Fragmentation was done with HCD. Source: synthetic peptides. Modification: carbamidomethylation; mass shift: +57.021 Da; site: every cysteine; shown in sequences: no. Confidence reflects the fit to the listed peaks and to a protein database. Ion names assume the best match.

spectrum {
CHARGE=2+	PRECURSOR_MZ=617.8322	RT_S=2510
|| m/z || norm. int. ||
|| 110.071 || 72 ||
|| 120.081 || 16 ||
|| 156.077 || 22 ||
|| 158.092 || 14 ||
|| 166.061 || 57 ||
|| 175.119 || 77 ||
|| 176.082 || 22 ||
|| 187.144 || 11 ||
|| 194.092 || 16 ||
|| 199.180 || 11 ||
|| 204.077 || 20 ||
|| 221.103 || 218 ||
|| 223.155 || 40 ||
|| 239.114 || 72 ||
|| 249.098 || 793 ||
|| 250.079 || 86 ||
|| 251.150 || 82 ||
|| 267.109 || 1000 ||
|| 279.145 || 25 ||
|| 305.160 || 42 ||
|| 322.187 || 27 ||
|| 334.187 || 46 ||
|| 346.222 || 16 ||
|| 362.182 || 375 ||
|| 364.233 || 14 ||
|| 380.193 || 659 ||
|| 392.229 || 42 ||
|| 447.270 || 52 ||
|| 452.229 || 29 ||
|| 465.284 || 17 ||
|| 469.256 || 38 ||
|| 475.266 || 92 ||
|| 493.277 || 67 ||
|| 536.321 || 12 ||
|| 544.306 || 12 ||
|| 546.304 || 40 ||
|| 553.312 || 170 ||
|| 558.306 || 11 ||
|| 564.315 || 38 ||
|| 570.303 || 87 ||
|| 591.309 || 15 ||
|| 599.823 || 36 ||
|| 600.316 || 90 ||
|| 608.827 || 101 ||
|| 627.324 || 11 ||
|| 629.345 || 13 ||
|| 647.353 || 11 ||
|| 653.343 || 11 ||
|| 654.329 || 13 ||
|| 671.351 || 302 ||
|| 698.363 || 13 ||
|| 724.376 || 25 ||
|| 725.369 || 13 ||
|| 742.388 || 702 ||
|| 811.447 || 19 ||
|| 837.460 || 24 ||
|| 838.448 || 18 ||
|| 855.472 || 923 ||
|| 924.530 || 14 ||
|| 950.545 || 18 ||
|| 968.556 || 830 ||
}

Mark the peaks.
y1 +R at 175.119, y2 +F at 322.187, y3 +F at 469.256, y4 +T at 570.303, y5 +T at 671.351, y6 +A at 742.388, y7 +L at 855.472, y8 +L at 968.556, y9++ +H at 553.312, b2 +EH at 267.109, b3 +L at 380.193, b4 +L at 493.277, b5 +A at 564.315, y1-NH3 at 158.092, y2-NH3 at 305.160, y3-NH3 at 452.229, y5-H2O at 653.343, y5-NH3 at 654.329, y6-H2O at 724.376, y7-H2O at 837.460, y7-NH3 at 838.448, y8-H2O at 950.545, y9-H2O++ at 544.306, b2-H2O at 249.098, b3-H2O at 362.182, b4-H2O at 475.266, b5-H2O at 546.304, b6-H2O at 647.353, a2 at 239.114, a4 at 465.284, a5 at 536.321, precursor-H2O++ at 608.827, HL-CO internal at 223.155, HL internal at 251.150, HLL internal at 364.233, imm H at 110.071, imm F at 120.081

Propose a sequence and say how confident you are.
1) EHLLATTFFR (near certain, 99%)

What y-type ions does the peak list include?
y1, y2, y3, y4, y5, y6, y7, y8 and y9.

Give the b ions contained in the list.
b2, b3, b4 and b5.